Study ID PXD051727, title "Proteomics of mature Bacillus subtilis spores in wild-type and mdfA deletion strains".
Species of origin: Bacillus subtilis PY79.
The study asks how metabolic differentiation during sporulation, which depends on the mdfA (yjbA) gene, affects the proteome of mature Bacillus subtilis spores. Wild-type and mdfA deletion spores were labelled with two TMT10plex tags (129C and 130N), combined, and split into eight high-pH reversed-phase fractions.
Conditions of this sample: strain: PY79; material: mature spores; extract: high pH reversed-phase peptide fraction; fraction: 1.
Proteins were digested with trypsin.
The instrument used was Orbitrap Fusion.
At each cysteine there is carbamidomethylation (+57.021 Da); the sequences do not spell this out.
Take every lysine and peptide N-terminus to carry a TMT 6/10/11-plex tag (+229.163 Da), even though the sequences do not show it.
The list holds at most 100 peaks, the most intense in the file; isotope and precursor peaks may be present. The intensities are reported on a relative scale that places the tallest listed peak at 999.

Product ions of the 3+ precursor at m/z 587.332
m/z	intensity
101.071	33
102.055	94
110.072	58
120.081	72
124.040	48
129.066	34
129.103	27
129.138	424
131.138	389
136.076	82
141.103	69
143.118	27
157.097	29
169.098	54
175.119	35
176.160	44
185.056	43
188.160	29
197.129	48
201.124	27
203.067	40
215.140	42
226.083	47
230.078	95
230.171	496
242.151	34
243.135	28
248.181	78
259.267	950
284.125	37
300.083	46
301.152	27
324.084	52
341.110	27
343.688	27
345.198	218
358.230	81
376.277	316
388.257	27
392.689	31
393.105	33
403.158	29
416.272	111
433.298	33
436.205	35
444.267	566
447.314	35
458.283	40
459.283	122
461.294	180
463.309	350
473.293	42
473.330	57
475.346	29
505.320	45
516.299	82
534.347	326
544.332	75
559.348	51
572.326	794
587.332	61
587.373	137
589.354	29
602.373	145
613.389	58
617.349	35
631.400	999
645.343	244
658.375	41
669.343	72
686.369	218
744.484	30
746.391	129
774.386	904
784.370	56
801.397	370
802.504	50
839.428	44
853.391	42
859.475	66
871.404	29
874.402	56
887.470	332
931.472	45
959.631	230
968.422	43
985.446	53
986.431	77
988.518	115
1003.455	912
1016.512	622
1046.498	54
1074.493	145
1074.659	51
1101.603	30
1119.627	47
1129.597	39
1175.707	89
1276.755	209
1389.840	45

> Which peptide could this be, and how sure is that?
QTGEEIEIPASK
Chance of being right: 0.99

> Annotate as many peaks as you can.
- y1, 376.277
- y2, 463.309
- y3, 534.347
- y4, 631.400
- y5, 744.484
- b1, 358.230
- b2, 459.283
- b3, 516.299
- b4, 645.343
- b5, 774.386
- b6, 887.470
- b7, 1016.512
- b8, 1129.597
- y4-H2O, 613.389
- a4, 617.349
- a5, 746.391
- a6, 859.475
- a7, 988.518
- a8, 1101.603
- precursor³⁺, 587.332
- Imm-Q, 101.071
- Imm-E, 102.055
- tag ion, 230.171
- tag reporter, 129.138
- tag reporter, 131.138

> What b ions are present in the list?
b1, b2, b3, b4, b5, b6, b7 and b8.

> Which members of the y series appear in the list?
y1, y2, y3, y4 and y5.

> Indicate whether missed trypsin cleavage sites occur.
Missed sites: 0.